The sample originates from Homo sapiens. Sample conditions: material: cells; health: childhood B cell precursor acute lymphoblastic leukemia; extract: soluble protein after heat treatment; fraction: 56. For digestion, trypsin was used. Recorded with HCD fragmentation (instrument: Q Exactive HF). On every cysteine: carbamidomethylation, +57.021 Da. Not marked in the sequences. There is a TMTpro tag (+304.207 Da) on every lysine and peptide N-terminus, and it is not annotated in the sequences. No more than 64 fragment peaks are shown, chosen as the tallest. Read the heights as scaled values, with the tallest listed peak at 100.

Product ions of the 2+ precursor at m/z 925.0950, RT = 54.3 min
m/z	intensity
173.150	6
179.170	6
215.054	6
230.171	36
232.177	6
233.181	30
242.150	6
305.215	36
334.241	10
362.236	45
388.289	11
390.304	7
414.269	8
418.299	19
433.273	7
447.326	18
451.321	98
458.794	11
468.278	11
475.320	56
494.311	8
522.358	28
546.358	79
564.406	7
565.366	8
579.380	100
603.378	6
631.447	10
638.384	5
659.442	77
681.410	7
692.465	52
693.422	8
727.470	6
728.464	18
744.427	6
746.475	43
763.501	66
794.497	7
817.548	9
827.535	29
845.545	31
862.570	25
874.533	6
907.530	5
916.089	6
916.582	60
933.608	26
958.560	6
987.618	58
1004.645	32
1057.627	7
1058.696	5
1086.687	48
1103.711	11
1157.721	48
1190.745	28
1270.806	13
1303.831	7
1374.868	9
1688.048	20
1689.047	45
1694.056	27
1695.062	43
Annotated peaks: 451.321 y1 +K, 522.358 y2 +A, 579.380 y3 +G, 692.465 y4 +L, 763.501 y5 +A, 862.570 y6 +V, 933.608 y7 +A, 1004.645 y8 +A, 1103.711 y9 +V, 1190.745 y10 +S, 1303.831 y11 +I, 1374.868 y12 +A, 362.236 b1 +G, 475.320 b2 +I, 546.358 b3 +A, 659.442 b4 +I, 746.475 b5 +S, 845.545 b6 +V, 916.582 b7 +A, 987.618 b8 +A, 1086.687 b9 +V, 1157.721 b10 +A, 1270.806 b11 +L, 458.794 y7-NH3(2+), 494.311 y8-NH3(2+), 728.464 b5-H2O, 827.535 b6-H2O, 334.241 a1, 447.326 a2, 631.447 a4, 817.548 a6, 1058.696 a9, 916.089 p-H2O(2+), 242.150 VAA internal, 305.215 intact tag
Top candidate: GIAISVAAVALGAK
Estimated probability: 99%
Molecular formula: C72[13C]14H151N17[15N]4O22 | Share of listed intensity explained: 76% | Cleavages seen: 13 of 13 | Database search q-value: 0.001 | Protein match: N-acetylneuraminate-9-phosphate synthase (NANS, Q9NR45) | Organism: Homo sapiens | Order not fixed by the main ion series: none